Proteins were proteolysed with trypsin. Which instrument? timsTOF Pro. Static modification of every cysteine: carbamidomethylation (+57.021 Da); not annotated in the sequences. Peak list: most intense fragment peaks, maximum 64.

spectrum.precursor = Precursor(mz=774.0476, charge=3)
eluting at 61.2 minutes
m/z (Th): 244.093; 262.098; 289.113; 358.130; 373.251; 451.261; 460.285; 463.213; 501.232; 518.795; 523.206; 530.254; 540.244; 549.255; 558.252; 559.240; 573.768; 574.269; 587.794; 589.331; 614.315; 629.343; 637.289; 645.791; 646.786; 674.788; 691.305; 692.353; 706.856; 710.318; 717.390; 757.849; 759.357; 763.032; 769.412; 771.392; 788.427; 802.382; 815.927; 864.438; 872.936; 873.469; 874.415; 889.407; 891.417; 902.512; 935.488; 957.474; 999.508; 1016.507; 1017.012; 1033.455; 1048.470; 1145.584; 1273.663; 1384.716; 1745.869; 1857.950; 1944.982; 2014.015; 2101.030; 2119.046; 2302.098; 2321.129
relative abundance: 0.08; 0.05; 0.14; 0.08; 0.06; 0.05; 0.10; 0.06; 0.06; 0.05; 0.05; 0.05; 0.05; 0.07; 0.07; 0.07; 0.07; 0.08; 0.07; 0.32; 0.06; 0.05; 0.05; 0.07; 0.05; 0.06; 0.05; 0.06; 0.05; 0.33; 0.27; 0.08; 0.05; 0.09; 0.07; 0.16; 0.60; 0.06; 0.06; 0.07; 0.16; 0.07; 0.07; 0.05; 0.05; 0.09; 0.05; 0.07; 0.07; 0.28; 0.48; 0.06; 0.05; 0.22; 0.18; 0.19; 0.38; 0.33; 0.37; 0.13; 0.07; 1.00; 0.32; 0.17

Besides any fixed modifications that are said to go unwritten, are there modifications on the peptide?
Modifications to report: none.

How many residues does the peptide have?
Length: 21 residues.

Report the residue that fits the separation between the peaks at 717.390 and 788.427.
Taking the difference yields 71.037, in agreement with alanine (A), residue mass 71.037.

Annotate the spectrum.
y3 (373.251), y4 (460.285), y5 (589.331), y6 (717.390), y7 (788.427), y8++ (451.261), y10 (1145.584), y11 (1273.663), y15++ (872.936), y16 (1857.950), y17 (1944.982), y18++ (1016.507), y19 (2119.046), b3 (289.113), b12++ (645.791), b13++ (710.318), b15++ (802.382), y7-NH3 (771.392), y12-NH3 (1384.716), y12-H2O++ (692.353), y15-NH3++ (864.438), y18-H2O (2014.015), y19-H2O (2101.030), b4-H2O (358.130), b6-H2O (558.252), b6-NH3 (559.240), b12-NH3++ (637.289), b14-H2O++ (757.849), int. QKDE (501.232), y18++ iso1 (1017.012)

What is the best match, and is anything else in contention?
SNSSSIDDIQKDEIAQESVVR, 99%

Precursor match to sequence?
Against the calculated m/z of 774.0469, the error is +0.8 ppm.

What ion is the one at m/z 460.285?
m/z 460.285 represents y4, namely the last 4 residues (SVVR), charge 1+.